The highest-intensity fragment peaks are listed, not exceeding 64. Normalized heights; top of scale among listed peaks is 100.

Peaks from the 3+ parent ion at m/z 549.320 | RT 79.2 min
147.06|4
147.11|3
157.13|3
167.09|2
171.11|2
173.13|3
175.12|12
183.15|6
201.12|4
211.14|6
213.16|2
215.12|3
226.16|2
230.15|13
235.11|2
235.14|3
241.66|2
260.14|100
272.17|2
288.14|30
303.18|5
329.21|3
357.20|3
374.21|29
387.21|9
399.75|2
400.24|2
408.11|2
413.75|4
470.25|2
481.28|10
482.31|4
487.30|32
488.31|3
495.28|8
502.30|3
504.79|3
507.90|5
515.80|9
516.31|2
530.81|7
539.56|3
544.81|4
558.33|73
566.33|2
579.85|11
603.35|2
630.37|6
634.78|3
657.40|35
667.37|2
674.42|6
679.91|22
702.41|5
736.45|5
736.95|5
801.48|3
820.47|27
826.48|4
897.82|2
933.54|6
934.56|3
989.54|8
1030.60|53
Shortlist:
1. [Carbamyl]-MIVTKPLYVALAQR (80%)
Measured neutral mass: 1644.938 Da
Fragment ions: 260.14 [a2] | 558.33 [y5] | 1030.60 [y9] | 657.40 [y6] | 487.30 [y4] | 288.14 [b2] | 374.21 [y3] | 820.47 [y7] | 679.91 [y12^2] | 230.15 [internal TK] | 175.12 [y1] | 579.85 [y10^2] | 387.21 [b3] | 515.80 [y9^2] | 989.54 [b8] | 495.28 [b8^2] | 183.15 [internal PL-28] | 933.54 [y8] | 211.14 [internal PL] | 630.37 [y11^2] | 736.95 [y13^2 M+1] | 736.45 [y13^2] | 303.18 [y2] | 826.48 [b7] | 544.81 [b9^2] | 147.06 [a1] | 201.12 [internal VT] | 413.75 [b7^2] | 173.13 [internal VT-28] | 329.21 [internal VTK] | 502.30 [internal KPLY] | 213.16 [internal IV] | 470.25 [b4-18] | 226.16 [internal KP] | 171.11 [internal VA]

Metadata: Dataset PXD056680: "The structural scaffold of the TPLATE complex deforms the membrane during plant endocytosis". Species sampled: Arabidopsis thaliana. The proteins underwent trypsin digestion.